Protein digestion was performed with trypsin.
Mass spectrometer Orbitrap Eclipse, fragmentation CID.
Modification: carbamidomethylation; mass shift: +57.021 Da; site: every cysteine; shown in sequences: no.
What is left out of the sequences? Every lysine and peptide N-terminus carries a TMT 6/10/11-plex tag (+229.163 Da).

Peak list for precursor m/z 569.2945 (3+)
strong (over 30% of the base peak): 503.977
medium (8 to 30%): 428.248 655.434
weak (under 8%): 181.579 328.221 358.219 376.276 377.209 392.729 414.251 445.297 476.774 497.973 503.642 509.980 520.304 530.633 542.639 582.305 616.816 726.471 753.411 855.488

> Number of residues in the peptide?
Residue count: 10.

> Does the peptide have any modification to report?
Yep: phosphorylation on S5 and phosphorylation on S9.

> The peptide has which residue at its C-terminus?
Lysine (K)

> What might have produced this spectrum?
RESLS(+79.97)APIS(+79.97)K
Confidence in the match: 0.90
Other candidates: RES(+79.97)LSAPIS(+79.97)K - 0.10
Localization is not certain.

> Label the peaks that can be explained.
328.221	y4-H3PO4^2+
358.219	b4^2+
376.276	y1
377.209	y4^2+
392.729	b5-H3PO4^2+
428.248	b6-H3PO4^2+
445.297	y2-H3PO4
476.774	b7-H3PO4^2+
582.305	b8^2+
616.816	b9-H3PO4^2+
655.434	y4-H3PO4
726.471	y5-H3PO4
753.411	y4
855.488	b6-H3PO4

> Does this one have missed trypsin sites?
1 missed, following R1.